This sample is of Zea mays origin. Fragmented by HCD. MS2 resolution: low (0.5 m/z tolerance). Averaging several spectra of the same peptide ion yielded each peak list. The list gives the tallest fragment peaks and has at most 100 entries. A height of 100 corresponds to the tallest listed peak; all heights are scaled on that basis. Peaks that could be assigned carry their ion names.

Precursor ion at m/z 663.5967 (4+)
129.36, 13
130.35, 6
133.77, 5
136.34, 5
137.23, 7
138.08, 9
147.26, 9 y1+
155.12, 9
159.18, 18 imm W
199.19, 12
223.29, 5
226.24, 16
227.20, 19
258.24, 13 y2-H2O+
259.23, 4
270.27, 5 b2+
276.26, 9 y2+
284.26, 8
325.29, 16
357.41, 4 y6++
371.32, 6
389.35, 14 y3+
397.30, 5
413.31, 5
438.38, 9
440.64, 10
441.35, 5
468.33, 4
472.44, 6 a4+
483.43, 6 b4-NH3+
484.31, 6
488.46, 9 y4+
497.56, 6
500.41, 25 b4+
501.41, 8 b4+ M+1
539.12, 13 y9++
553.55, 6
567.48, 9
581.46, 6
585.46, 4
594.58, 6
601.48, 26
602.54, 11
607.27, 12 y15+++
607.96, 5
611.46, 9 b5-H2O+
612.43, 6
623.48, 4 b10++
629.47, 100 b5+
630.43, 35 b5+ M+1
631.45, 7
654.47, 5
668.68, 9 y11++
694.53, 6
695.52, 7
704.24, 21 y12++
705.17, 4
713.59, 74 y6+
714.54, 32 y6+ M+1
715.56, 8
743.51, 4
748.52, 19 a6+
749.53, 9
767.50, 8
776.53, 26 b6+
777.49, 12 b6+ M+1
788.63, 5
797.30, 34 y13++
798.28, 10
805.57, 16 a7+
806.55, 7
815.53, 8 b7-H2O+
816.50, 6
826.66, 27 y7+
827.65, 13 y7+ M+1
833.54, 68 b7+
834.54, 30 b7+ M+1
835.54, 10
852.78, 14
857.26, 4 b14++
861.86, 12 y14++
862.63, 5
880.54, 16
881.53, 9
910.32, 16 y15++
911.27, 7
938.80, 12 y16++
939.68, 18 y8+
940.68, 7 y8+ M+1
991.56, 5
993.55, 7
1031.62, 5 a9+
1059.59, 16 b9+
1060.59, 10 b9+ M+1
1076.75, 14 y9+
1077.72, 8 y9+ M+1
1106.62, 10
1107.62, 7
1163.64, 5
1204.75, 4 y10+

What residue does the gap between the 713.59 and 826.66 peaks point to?
Subtraction gives 113.07, which matches the residue mass of leucine or isoleucine (L/I) (113.08).

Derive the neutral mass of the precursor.
2650.358 Da, found by subtracting 1.00728 from the m/z and multiplying the difference by 4.

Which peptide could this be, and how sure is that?
RLTEEFGPEWAMQHIIPQVLEK 0.99

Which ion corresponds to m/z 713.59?
m/z 713.59 is y6+: the last 6 residues (PQVLEK), charge 1+.

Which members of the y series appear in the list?
y1, y2, y3, y4, y6, y7, y8, y9, y10, y11, y12, y13, y14, y15 and y16.

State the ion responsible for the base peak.
That's b5+ at m/z 629.47, in other words the first 5 residues (RLTEE), charge 1+.

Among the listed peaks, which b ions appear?
b2, b4, b5, b6, b7, b9, b10 and b14.